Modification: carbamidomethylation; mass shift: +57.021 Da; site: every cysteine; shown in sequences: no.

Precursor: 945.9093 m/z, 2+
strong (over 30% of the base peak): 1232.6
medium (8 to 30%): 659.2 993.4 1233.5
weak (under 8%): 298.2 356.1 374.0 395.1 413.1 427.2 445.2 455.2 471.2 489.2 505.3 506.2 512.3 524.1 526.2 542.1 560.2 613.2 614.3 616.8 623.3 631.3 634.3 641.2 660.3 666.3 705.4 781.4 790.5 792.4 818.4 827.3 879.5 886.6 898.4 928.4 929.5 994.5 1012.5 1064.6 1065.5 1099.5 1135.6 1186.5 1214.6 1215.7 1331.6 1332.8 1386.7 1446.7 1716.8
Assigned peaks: 427.2 (b4-H2O), 445.2 (b4), 505.3 (y4), 542.1 (b5-H2O), 560.2 (b5), 616.8 (y12 2+), 631.3 (a6), 634.3 (y5), 641.2 (b6-H2O), 659.2 (b6), 660.3 (b6 isotope), 705.4 (y6), 792.4 (y7), 827.3 (b8), 879.5 (y8), 898.4 (b9), 993.4 (y9), 1012.5 (b10), 1064.6 (y10), 1065.5 (y10 isotope), 1099.5 (b11), 1135.6 (y11), 1186.5 (b12), 1214.6 (y12-H2O), 1215.7 (y12-NH3), 1232.6 (y12), 1233.5 (y12 isotope), 1331.6 (y13), 1332.8 (y13 isotope), 1716.8 (b17)
Suggested sequence: ADEEDVPAANSSAEGCLR - 0.99
Modifications: only the fixed ones; Calculated monoisotopic mass: 1889.8061 Da; Precursor mass error: -1.1 ppm; Matched intensity: 84%; From protein: SAM-dependent MTase RsmB/NOP-type domain-containing protein (Tb11.01.8230, Q381D3); Protein positions: 424-441; Order taken from the database: A1-E4, G15-L17

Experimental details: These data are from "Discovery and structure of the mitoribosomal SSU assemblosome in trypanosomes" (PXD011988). The analysed material came from Trypanosoma brucei brucei TREU927. Affinity-purified small subunit assembly intermediate of the Trypanosoma brucei mitochondrial ribosome was analysed by LC-MS/MS to inventory mitoribosomal proteins and maturation factors. The inventory supported a cryo-EM structure. No comparison groups are designed. Conditions of this sample: strain: TREU927; material: affinity-purified mitoribosomal small subunit assembly intermediate. Enzyme used for proteolysis: trypsin. Acquisition instrument: LTQ Orbitrap Elite. Fragment masses are of low resolution, good to about 0.5 m/z.